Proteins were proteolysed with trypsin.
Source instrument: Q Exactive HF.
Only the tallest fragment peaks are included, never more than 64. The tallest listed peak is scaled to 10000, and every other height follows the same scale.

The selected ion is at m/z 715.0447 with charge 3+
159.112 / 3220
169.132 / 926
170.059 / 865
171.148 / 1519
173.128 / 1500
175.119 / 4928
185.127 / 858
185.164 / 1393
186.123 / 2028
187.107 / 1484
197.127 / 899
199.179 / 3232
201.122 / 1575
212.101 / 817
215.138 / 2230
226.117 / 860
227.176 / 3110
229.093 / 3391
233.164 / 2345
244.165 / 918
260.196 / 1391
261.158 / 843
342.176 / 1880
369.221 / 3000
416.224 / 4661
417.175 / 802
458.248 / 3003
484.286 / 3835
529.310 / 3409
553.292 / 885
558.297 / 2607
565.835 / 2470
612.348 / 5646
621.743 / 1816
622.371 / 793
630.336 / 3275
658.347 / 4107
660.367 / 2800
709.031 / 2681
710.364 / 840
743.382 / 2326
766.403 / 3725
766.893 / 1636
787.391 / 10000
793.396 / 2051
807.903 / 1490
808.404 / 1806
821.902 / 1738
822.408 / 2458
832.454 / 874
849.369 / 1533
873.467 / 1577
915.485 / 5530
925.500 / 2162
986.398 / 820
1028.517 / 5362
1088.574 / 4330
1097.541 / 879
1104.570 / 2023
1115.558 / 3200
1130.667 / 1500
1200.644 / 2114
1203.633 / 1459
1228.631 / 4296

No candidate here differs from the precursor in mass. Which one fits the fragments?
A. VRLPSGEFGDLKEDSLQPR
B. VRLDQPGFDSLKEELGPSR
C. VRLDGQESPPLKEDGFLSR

B, which is VRLDQPGFDSLKEELGPSR. Matches (b and y ions) = 2 for A, 16 for B and 2 for C.

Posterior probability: 0.99
Peak identities: 173.128 -> SL-28 internal; 175.119 -> y1; 201.122 -> SL internal; 226.117 -> QP internal; 342.176 -> y3-17; 416.224 -> y4; 417.175 -> PGFD internal; 458.248 -> y8^2; 484.286 -> b4; 529.310 -> y5; 558.297 -> y10^2; 612.348 -> b5; 658.347 -> y6; 709.031 -> precursor-18^3; 743.382 -> b13^2; 766.403 -> y14^2; 787.391 -> y7; 807.903 -> b14^2; 808.404 -> b14^2 13C; 821.902 -> y15-17^2; 822.408 -> y15-17^2 13C; 915.485 -> y8; 1028.517 -> b9; 1097.541 -> b10-18; 1115.558 -> b10; 1228.631 -> b11